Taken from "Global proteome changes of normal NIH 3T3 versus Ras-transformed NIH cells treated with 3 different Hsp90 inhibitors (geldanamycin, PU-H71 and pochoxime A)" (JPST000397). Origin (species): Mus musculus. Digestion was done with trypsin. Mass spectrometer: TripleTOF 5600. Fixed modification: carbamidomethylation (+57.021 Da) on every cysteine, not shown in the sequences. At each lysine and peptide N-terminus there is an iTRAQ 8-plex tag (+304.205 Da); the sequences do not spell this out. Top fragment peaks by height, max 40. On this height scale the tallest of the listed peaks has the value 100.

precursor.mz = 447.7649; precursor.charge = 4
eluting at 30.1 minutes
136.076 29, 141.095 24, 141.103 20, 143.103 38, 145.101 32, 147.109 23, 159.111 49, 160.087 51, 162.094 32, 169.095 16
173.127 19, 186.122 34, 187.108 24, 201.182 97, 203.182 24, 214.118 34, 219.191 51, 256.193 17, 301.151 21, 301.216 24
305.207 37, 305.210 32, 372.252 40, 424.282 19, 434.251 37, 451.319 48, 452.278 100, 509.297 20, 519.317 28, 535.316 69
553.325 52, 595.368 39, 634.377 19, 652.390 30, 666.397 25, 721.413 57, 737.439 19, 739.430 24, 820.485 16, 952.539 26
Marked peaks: [(451.319, "y1+"), (595.368, "y3+"), (666.397, "y4+"), (737.439, "y5+"), (452.278, "b1+"), (553.325, "b2+"), (652.390, "b3+"), (739.430, "b4+"), (952.539, "b6+"), (535.316, "b2-H2O+"), (634.377, "b3-H2O+"), (721.413, "b4-H2O+"), (820.485, "b5-H2O+"), (424.282, "a1+"), (301.151, "internal SVN"), (305.210, "intact tag")]
Putative peptide: FTVSVNVAAGSK
Posterior probability: 0.99
Elemental formula: C66[13C]14H134N20[15N]2O23
Calculated mass: 1787.0403 Da